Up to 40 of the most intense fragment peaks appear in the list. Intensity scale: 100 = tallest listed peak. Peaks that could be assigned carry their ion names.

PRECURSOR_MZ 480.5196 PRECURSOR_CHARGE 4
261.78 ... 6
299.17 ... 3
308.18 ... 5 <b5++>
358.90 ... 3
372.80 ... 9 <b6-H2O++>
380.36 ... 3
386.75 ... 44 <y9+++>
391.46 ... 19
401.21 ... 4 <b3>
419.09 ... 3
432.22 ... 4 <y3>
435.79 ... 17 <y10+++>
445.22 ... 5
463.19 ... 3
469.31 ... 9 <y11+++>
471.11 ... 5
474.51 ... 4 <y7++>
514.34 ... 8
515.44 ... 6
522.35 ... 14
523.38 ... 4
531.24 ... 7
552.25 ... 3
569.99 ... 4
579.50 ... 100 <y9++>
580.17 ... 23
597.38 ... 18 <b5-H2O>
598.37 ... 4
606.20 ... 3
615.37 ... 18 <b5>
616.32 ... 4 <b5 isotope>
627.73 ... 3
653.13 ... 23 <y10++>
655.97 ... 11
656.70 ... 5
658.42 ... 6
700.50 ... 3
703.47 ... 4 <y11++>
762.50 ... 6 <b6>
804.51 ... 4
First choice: REDITFPIRPYVERK (0.99)
Modified residues: none
Elemental formula: C87H139N25O24
Monoisotopic mass: 1918.0425 Da
Error: +3.5 ppm
Bonds covered: 6 of 14
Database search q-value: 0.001
Measured neutral mass: 1918.049 Da
Order taken from the database: R1-D3, P7-I8, R9-V12, E13-K15

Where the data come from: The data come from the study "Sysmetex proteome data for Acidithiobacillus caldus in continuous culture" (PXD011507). Sample: Acidithiobacillus caldus. Reference proteome of the acidophilic sulfur-oxidising bacterium Acidithiobacillus caldus grown axenically in continuous culture, part of a biomining project studying planktonic and biofilm cells of single and mixed acidophile cultures on chalcopyrite. The sample: strain: DSM 8584; genome: GCF_000175575.2; setting: axenic continuous culture, 38 °C; medium: Mackintosh basal salt medium with 5 mM potassium tetrathionate, pH 2.0. Protease used: trypsin. Instrument: LTQ Orbitrap Elite, CID. Expect fragment mass errors of up to 0.5 m/z.